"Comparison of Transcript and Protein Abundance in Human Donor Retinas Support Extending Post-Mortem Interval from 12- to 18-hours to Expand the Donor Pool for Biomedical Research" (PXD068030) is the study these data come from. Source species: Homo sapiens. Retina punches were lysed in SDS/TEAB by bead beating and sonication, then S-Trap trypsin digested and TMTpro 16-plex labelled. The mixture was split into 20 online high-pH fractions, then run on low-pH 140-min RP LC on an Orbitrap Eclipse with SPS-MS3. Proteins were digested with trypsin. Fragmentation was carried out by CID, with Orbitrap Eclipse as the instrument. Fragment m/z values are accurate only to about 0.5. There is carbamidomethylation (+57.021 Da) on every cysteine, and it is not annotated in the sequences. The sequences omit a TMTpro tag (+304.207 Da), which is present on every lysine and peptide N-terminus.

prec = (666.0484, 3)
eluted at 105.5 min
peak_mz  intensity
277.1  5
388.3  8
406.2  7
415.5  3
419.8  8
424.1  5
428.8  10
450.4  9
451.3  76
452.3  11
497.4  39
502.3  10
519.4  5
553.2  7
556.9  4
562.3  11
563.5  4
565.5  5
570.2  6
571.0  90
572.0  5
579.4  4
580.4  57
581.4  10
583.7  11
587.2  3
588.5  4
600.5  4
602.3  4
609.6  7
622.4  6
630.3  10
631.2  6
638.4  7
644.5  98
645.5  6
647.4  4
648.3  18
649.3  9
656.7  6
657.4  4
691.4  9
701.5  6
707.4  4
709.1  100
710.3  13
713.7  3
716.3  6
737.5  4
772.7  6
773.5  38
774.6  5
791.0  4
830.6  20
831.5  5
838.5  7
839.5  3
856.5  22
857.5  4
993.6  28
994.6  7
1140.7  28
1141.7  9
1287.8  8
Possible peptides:
- VLALEYFFEEK (very strong, 99%)
Modified residues: only the fixed ones
Theoretical neutral mass: 1995.1214 Da
Error: +1.0 ppm
Bond coverage: 8 of 10
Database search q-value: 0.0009
From protein: Copine-6 (CPNE6, O95741)
Protein's organism: Homo sapiens
Order taken from the database: V1-A3
What each peak is:
709.1  b9++
644.5  b8++
571.0  b7++
451.3  y1
580.4  y2
497.4  b6++
773.5  b10++
1140.7  b7
993.6  b6
856.5  y4
830.6  b5
648.3  y7++
583.7  y6++
452.3  y1 M+1
581.4  y2 M+1
502.3  y5++
428.8  y4++
691.4  y3-H2O
1141.7  b7 M+1
1287.8  b8
994.6  b6 M+1
838.5  y4-H2O
701.5  b4
831.5  b5 M+1
857.5  y4 M+1
588.5  b3